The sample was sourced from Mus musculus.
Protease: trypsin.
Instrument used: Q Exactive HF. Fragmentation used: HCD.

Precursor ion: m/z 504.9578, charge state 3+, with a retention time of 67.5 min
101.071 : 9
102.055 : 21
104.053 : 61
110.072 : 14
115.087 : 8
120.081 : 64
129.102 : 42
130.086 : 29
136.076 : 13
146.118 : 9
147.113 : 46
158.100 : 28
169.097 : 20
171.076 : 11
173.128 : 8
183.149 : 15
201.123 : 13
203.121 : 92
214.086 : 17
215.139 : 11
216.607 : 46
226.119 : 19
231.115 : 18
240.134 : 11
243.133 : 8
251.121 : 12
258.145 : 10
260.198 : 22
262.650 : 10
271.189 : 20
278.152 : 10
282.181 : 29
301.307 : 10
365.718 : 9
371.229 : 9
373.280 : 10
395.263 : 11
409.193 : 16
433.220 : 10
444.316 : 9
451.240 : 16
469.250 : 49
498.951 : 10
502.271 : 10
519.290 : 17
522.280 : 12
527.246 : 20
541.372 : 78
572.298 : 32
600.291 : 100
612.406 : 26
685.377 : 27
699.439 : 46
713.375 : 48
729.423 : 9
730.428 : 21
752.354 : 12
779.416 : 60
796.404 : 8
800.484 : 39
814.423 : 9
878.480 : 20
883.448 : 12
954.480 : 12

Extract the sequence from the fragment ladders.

Taking the precursor at m/z 504.9578 with its charge of 3+, we get a neutral mass of 1511.852 Da.

Starting from water plus a proton (19.018), the y series reads from the C-terminus:
y1 147.113: +128.095 = K
y2 260.198: +113.085 = L/I
y3 373.280: +113.082 = L/I
y4 444.316: +71.036 = A
y5 541.372: +97.056 = P
y6 612.406: +71.034 = A
y7 699.439: +87.033 = S
y8 800.484: +101.045 = T
From the end of the y ladder to the whole peptide (MH+): 712.37 = a gap, left open

b ladder as read from the N-terminus, with a proton (1.007) as the base:
b(n) 469.250: +468.243 = a gap, left open
b(n) 600.291: +131.041 = M
b(n) 713.375: +113.084 = L/I
b(n) 814.423: +101.048 = T

Together the steps give [468.243 Da]MLTSAPALLK, with each open stretch written as its mass. L stands for leucine or isoleucine, which have the same mass.

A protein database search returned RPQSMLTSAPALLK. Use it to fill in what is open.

RPQS accounts for the 468.243 gap (calc. 468.244).
The peptide's calculated mass is 1511.849 Da.

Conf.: confident
Fragment ions:
y1	147.11
y2	260.20
y3	373.28
y4	444.32
y5	541.37
y5++	271.19
y6	612.41
y7	699.44
y8	800.48
b4	469.25
b5	600.29
b6	713.38
b7	814.42
y1-H2O	129.10
y1-NH3	130.09
b7-H2O	796.40
b8-H2O	883.45
b9-H2O	954.48
a5	572.30
a6	685.38
prec-H2O+++	498.95
int. AP	169.10
int. LT	215.14
int. PQ	226.12
int. APA	240.13
int. PAL	282.18
int. PALL	395.26
immonium Q	101.07
immonium M	104.05
Probably co-isolated: MVGTVIMMK (2+), giving b2 231.12, y2 278.15, y3 409.19, y4 522.28, y7 779.42, y8 878.48